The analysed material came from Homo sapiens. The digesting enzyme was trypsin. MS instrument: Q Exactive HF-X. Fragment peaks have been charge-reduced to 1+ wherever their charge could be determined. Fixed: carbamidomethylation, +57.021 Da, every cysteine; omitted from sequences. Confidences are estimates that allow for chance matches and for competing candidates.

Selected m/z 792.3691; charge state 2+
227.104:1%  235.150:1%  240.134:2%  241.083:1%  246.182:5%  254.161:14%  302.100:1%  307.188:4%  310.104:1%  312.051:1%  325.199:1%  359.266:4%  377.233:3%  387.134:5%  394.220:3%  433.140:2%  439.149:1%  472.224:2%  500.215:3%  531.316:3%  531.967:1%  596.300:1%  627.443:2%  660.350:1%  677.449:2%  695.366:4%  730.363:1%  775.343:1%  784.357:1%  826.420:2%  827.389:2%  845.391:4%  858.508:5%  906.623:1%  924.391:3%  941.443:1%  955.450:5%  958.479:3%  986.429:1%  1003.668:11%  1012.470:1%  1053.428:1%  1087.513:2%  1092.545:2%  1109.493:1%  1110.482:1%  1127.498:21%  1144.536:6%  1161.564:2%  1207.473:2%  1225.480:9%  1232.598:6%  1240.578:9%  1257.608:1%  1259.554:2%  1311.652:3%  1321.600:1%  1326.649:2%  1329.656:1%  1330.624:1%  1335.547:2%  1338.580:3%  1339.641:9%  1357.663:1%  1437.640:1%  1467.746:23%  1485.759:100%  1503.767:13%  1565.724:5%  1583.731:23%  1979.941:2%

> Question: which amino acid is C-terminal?
Lysine, written K.

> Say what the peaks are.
{"246.182": "y(2) +VK", "359.266": "y(3) +L", "531.316": "y(5) +GD", "660.350": "y(6) +E", "1092.545": "y(10)", "1259.554": "y(11) +S[Phospho]", "254.161": "b(2) +RP", "325.199": "b(3) +A", "924.391": "b(8)", "1053.428": "b(9) +E", "1225.480": "b(11) +GD", "1437.640": "b(13) +LV", "1161.564": "y(11)-H3PO4", "1232.598": "y(12)-H3PO4", "1329.656": "y(13)-H3PO4", "307.188": "b(3)-H2O", "394.220": "b(4)-H3PO4", "596.300": "b(6)-H3PO4", "695.366": "b(7)-H3PO4", "775.343": "b(7)-H2O", "955.450": "b(9)-H3PO4", "1012.470": "b(10)-H3PO4", "1127.498": "b(11)-H3PO4", "1207.473": "b(11)-H2O", "1240.578": "b(12)-H3PO4", "1339.641": "b(13)-H3PO4", "1583.731": "precursor", "302.100": "EGD internal", "433.140": "MEGD internal"}

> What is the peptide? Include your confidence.
#1 RPAS[Phospho]MAVMEGDLVK, probability 0.99

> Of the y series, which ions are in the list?
y2, y3, y5, y6, y10 and y11.

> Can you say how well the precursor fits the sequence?
Theoretical m/z = 792.3697, thus error = -0.8 ppm.

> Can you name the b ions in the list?
b2, b3, b8, b9, b11 and b13.